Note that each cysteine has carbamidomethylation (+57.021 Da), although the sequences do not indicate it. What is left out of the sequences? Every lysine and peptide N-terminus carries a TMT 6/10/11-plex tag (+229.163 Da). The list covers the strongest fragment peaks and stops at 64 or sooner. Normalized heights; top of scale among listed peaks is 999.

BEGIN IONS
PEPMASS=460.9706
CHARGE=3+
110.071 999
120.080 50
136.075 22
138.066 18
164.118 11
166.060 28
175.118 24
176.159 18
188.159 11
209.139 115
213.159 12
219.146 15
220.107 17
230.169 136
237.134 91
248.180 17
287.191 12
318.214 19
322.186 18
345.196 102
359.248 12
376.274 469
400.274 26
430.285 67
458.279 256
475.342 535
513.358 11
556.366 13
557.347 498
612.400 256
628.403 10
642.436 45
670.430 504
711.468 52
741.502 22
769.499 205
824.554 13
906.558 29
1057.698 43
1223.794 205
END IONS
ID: DIVLVHVK 99%
Elemental formula: C59[13C]8H115N13[15N]2O15; Theoretical neutral mass: 1379.8906 Da; Cleavages seen: 7 of 7; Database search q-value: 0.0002; Protein match: DNA polymerase (NEMVEDRAFT_v1g171103, A7SJ46); Position in protein: 160-167; Species: Nematostella vectensis; Neutral mass: 1379.890 Da; Residues the ladder does not order: none
Peak identities: y1 376.274, y2 475.342, y3 612.400, y4 711.468, y5 824.554, b1 345.196, b2 458.279, b3 557.347, b4 670.430, b5 769.499, b6 906.558, y1-17 359.248, a2 430.285, a4 642.436, a5 741.502, internal VH-28 209.139, internal IV 213.159, internal VH 237.134, H immonium 110.071, intact tag 230.169

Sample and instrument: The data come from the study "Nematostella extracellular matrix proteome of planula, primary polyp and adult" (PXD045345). The analysed material came from Nematostella vectensis. Digestion: trypsin. Which instrument? Q Exactive.